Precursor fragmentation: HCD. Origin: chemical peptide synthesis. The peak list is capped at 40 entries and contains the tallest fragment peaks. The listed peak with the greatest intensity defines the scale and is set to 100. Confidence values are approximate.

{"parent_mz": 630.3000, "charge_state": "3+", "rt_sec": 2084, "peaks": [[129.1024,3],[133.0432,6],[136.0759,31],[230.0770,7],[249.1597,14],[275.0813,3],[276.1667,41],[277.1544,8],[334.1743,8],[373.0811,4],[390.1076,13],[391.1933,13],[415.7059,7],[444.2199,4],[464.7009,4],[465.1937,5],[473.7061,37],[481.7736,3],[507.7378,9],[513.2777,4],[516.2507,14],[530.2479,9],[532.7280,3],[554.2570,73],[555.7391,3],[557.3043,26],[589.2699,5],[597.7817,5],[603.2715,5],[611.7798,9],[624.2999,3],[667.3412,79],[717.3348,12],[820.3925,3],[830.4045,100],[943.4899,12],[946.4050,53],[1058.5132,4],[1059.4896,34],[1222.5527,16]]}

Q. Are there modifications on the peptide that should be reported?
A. Yes, this peptide carries carbamidomethylation on C6.

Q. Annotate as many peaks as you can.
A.
y2: 276.1667
y3: 391.1933
y4: 554.2570
y5: 667.3412
y5^2+: 334.1743
y6: 830.4045
y6^2+: 415.7059
y7: 943.4899
y8: 1058.5132
b4: 444.2199
b5: 557.3043
b6: 717.3348
b8: 946.4050
b8^2+: 473.7061
b9: 1059.4896
b9^2+: 530.2479
b10: 1222.5527
b10^2+: 611.7798
b8-H2O^2+: 464.7009
b8-NH3^2+: 465.1937
b10-NH3^2+: 603.2715
parent-H2O^3+: 624.2999
internal-ND: 230.0770
internal-LY-CO: 249.1597
internal-C(cam)N: 275.0813
internal-LY: 277.1544
internal-C(cam)ND: 390.1076
imm C(cam): 133.0432
imm Y: 136.0759

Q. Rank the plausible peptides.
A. ARDTIC(cam)NDLYIYDTR
Probability correct: 0.99
Other candidates: none in contention

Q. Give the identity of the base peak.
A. The peak at m/z 830.4045 is the ion y6, which here means the last 6 residues (YIYDTR), charge 1+.